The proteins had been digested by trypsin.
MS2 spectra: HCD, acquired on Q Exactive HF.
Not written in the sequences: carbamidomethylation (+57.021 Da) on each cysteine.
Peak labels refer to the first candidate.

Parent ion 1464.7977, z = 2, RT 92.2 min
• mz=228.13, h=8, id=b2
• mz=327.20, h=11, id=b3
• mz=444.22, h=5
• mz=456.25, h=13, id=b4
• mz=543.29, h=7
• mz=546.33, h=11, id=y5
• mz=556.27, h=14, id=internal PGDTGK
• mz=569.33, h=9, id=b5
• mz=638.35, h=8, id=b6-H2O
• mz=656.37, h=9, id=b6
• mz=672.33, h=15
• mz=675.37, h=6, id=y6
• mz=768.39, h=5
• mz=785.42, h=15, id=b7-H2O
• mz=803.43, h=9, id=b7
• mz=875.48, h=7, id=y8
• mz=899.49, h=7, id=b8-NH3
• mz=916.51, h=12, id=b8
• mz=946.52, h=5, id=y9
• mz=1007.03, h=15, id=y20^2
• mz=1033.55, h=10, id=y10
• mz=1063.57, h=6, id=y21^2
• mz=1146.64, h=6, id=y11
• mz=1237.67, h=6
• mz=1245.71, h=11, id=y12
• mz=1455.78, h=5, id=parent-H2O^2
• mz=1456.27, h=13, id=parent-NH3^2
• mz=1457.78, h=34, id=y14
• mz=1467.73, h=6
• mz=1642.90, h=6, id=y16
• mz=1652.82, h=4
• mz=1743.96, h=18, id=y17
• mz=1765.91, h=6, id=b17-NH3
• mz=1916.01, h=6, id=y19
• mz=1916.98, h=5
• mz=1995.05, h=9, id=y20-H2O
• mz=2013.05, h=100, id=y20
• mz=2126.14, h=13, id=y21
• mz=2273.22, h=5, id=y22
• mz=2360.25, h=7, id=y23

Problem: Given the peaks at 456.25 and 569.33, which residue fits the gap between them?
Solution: The interval measures 113.08 and matches leucine or isoleucine (L/I), residue mass 113.08.

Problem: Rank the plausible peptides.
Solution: NLVELSFLPGDTGKPDVLSASLEGQLTK
ID confidence: fairly confident

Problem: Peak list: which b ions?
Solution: b2, b3, b4, b5, b6, b7 and b8.

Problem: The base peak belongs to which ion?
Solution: That's y20 at m/z 2013.05, in other words the last 20 residues (PGDTGKPDVLSASLEGQLTK), charge 1+.